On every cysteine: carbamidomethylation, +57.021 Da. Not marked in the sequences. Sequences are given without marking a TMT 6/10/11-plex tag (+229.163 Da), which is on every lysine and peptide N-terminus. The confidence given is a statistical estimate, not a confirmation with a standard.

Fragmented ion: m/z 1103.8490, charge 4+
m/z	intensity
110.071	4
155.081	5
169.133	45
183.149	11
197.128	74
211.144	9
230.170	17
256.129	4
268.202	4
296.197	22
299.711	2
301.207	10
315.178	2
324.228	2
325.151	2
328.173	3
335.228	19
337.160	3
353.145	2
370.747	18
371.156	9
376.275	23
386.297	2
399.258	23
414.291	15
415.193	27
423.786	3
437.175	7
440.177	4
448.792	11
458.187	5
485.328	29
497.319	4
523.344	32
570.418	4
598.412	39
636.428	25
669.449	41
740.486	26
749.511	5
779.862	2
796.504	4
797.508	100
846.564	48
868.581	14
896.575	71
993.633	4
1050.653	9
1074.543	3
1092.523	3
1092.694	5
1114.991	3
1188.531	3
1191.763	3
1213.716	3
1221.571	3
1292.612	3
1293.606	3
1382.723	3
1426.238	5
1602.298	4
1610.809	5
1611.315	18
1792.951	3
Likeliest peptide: AIAIAAGVPVVPGTDSPISSLHEAHEFSNTYGFPIIFK picked at isotope +1 (confidence 70%); or AIAIAAGVPVVPGTDSPISSLHEAHEFSN(+0.98)TYGFPIIFK (confidence 15%); or something else (confidence 15%)
Either deamidation, or the instrument picked a heavier isotope.
Precursor neutral mass: 4411.367 Da (M+1 peak)
Peak assignments (best match):
immonium H: 110.071
internal-PG: 155.081
internal-VP-CO: 169.133
internal-PI-CO: 183.149
internal-VP: 197.128
internal-PI: 211.144
whole tag: 230.170
internal-PGT: 256.129
internal-VPV: 296.197
b1: 301.207
internal-PII: 324.228
internal-PGTD: 371.156
y1: 376.275
a2: 386.297
b2: 414.291
y5 2+: 423.786
internal-PGTDS: 458.187
b3: 485.328
y6 2+: 497.319
y2: 523.344
a4: 570.418
b4: 598.412
y3: 636.428
b5: 669.449
b6: 740.486
y4: 749.511
b7: 797.508
y5: 846.564
a8: 868.581
b8: 896.575
b9: 993.633
y7: 1050.653
b10: 1092.694
b11: 1191.763
y8: 1213.716
y27-NH3 2+: 1602.298
y27 2+: 1610.809
y27 2+ isotope: 1611.315

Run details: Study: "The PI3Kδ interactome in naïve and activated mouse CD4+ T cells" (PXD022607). Species: Mus musculus. The digestion used trypsin. Mass spectrometer: Q Exactive Plus. Fragmentation method: HCD.